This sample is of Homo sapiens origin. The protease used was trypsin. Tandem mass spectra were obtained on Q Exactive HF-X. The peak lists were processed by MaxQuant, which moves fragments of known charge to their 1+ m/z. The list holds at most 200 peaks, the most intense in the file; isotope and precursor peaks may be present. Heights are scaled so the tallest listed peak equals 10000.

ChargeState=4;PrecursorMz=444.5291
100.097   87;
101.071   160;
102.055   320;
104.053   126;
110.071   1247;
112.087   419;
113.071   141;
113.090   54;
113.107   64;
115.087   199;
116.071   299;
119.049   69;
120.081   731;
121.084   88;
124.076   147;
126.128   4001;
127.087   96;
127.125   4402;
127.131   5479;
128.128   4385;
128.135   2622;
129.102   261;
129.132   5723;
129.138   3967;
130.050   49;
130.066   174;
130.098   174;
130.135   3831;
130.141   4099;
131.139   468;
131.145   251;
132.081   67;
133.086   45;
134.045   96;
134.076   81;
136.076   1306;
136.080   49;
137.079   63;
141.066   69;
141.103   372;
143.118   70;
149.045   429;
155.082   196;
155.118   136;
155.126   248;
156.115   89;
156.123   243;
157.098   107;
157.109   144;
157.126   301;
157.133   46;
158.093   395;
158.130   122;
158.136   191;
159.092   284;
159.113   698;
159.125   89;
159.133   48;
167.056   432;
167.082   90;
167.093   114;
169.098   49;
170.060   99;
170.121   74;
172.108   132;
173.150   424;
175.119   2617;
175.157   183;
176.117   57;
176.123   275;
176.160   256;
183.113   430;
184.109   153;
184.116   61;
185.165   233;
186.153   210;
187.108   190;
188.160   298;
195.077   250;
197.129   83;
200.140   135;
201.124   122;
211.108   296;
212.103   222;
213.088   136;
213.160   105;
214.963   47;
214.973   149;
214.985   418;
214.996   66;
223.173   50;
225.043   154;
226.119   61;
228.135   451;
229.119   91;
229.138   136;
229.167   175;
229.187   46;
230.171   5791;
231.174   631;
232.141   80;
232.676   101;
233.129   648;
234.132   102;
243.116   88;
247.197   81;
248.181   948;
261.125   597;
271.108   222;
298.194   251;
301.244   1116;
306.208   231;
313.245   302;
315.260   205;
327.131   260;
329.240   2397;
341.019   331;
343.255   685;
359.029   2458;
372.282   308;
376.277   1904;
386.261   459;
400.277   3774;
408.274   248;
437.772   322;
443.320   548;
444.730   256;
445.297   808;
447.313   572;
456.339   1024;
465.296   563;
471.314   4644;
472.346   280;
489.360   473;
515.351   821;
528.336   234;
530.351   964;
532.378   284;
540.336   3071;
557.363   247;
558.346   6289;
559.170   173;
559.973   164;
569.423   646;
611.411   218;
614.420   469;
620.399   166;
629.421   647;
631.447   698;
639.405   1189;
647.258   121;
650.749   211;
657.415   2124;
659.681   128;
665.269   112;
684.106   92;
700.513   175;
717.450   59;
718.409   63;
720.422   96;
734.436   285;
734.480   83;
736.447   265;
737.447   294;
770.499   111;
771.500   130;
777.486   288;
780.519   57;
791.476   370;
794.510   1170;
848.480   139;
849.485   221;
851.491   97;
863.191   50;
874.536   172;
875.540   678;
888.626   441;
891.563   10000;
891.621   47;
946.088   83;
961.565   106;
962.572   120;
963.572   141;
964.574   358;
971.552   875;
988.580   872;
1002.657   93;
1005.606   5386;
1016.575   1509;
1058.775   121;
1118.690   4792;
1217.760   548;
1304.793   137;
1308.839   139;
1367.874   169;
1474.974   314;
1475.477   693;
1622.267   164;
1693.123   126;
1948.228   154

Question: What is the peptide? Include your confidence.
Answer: (+229.16)-VAASVLNPYVK(+229.16)R - 0.99

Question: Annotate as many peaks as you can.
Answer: 175.119 = y(1) | 532.378 = y(2) | 631.447 = y(3) | 794.510 = y(4) | 891.563 = y(5) | 1005.606 = y(6) | 1118.690 = y(7) | 1217.760 = y(8) | 1304.793 = y(9) | 329.240 = b(1) | 400.277 = b(2) | 471.314 = b(3) | 558.346 = b(4) | 657.415 = b(5) | 770.499 = b(6) | 157.109 = y(1)-18 | 158.093 = y(1)-17 | 515.351 = y(2)-17 | 614.420 = y(3)-17 | 777.486 = y(4)-17 | 874.536 = y(5)-17 | 437.772 = y(5)-17^2+ | 988.580 = y(6)-17 | 540.336 = b(4)-18 | 639.405 = b(5)-18 | 964.574 = b(8)-17 | 301.244 = a(1) | 372.282 = a(2) | 530.351 = a(4) | 629.421 = a(5) | 159.113 = SV-28 internal | 169.098 = SV-18 internal | 184.109 = NP-28 internal | 185.165 = VL-28 internal | 187.108 = SV internal | 200.140 = LN-28 internal | 212.103 = NP internal | 213.160 = VL internal | 228.135 = LN internal | 233.129 = PY-28 internal | 261.125 = PY internal | 620.399 = YVK(+229.16) internal | 717.450 = PYVK(+229.16) internal | 112.087 = imm. R-17 | 136.076 = imm. Y | 230.171 = intact tag | 126.128 = reporter | 127.125 = reporter | 127.131 = reporter | 128.128 = reporter | 128.135 = reporter | 129.132 = reporter | 129.138 = reporter | 130.135 = reporter | 130.141 = reporter | 131.139 = reporter | 131.145 = reporter | 113.090 = imm. R-17 isotope | 137.079 = imm. Y isotope | 176.123 = y(1) isotope | 229.138 = LN internal isotope | 231.174 = intact tag isotope | 234.132 = PY-28 internal isotope

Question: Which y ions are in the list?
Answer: y1, y2, y3, y4, y5, y6, y7, y8 and y9.